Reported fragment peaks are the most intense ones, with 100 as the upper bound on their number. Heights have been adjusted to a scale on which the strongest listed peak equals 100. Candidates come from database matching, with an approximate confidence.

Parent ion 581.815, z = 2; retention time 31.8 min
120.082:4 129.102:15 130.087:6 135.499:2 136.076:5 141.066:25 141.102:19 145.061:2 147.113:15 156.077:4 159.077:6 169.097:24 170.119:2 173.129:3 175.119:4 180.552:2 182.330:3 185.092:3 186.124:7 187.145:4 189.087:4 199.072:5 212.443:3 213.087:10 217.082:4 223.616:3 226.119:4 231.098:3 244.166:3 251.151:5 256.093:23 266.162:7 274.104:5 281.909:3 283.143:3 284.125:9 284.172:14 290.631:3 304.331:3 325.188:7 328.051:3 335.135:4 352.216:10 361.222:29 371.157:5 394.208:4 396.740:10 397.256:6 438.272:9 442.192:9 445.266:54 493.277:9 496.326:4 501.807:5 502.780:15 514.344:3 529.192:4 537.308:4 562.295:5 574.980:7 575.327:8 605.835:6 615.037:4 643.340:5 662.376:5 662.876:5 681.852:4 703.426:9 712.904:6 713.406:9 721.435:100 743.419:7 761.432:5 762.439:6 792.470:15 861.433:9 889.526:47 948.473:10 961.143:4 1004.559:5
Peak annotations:
  147.113 y1
  284.172 y2
  397.256 y3
  496.326 y4
  721.435 y6
  361.222 y6 2+
  792.470 y7
  396.740 y7 2+
  889.526 y8
  445.266 y8 2+
  1004.559 y9
  502.780 y9 2+
  159.077 b2
  274.104 b3
  371.157 b4
  442.192 b5
  129.102 y1-H2O
  130.087 y1-NH3
  266.162 y2-H2O
  141.066 b2-H2O
  256.093 b3-H2O
  141.102 int PA-CO
  169.097 int PA
  185.092 int DP-CO
  189.087 int TD-CO
  199.072 int TD-H2O
  213.087 int DP
  217.082 int TD
  226.119 int PQ
  251.151 int IH
  284.125 int DPA
  325.188 int PQV
  394.208 int PAPQ
  438.272 int PQVI
  493.277 int PAPQV
  575.327 int PQVIH
Top candidate: GTDPAPQVIHK (almost certain, 99%)
Elemental formula: C51H83N15O16
Calculated mass: 1161.6142 Da
Intensity explained: 72%

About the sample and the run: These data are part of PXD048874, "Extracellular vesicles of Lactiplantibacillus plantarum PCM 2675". Sample conditions: organism: Lactiplantibacillus plantarum; strain: PCM 2675; material: extracellular vesicles; medium: MRS agar. The proteins had been digested by trypsin. Instrument | Q Exactive HF.